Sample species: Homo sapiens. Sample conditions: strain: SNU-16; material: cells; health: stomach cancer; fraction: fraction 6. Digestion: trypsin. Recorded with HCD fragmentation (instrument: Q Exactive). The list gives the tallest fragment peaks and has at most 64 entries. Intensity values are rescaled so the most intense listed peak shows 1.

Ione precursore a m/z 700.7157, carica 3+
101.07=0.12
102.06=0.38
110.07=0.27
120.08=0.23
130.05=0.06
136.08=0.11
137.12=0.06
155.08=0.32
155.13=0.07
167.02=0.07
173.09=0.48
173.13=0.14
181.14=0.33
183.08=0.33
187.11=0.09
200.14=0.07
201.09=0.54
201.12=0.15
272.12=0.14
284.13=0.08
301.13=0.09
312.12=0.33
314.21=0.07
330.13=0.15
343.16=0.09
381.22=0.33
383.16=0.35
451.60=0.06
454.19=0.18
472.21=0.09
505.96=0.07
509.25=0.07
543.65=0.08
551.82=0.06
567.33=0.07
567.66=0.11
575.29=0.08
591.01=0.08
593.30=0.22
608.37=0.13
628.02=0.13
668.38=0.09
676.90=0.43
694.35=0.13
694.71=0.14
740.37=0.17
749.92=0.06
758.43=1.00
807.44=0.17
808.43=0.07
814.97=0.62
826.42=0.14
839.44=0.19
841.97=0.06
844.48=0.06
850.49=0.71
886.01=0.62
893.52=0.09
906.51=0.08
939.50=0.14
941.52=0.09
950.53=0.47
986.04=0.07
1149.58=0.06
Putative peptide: EAEAAIYHLQLFEELR(+6)R(+6) (confident, 99%)
Modified residues: a heavy SILAC label on R16 and a heavy SILAC label on R17
Elemental formula: C82[13C]12H146N26O28
Intensity explained: 70%
Organism: Homo sapiens
Measured neutral mass: 2099.125 Da
Assignments:
181.14,y1+
551.82,y8++
608.37,y9++
676.90,y10++
758.43,y11++
814.97,y12++
850.49,y13++
886.01,y14++
591.01,y14+++
950.53,y15++
201.09,b2+
330.13,b3+
472.21,b5+
844.48,y6-NH3+
668.38,y10-NH3++
749.92,y11-NH3++
941.52,y15-H2O++
183.08,b2-H2O+
312.12,b3-H2O+
383.16,b4-H2O+
454.19,b5-H2O+
102.06,a1+
173.09,a2+
694.71,prec-H2O+++
272.12,int. AEA
301.13,int. YH
343.16,int. AEAA
101.07,Imm-Q
110.07,Imm-H
120.08,Imm-F
136.08,Imm-Y